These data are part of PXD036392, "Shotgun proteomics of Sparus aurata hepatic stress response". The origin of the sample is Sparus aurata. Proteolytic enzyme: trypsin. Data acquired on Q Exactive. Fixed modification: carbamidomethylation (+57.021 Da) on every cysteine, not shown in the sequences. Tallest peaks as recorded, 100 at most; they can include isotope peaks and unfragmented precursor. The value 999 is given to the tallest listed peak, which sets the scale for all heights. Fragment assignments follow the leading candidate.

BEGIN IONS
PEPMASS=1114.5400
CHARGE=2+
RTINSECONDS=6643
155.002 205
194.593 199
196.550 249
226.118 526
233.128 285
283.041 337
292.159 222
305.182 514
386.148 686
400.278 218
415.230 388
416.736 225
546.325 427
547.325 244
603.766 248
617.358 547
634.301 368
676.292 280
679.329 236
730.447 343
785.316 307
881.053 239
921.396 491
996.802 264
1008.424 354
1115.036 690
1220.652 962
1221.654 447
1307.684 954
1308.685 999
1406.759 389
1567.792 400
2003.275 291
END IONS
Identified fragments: y3 +TGK at 305.18, y5 +LQ at 546.33, y6 +A at 617.36, y7 +L at 730.45, y11 at 1220.65, y12 +S at 1307.68, y13 +V at 1406.76, b7 at 921.40, b8 +S at 1008.42, y4-H2O at 415.23, a2 at 233.13, int PQ at 226.12, int PQC at 386.15, y5 isotope at 547.33, y11 isotope at 1221.65, y12 isotope at 1308.69
Top hit: YPQCLCVSPTYELALQTGK (good, 90%)
Formula: C98H154N24O31S2 | Monoisotopic mass: 2227.0653 Da | Error: +0.1 ppm | Share of listed intensity explained: 63% | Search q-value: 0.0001 | Protein's organism: Sparus aurata | Order not shown by the fragments: Y1-C6, P9-E12, L15-Q16, T17-K19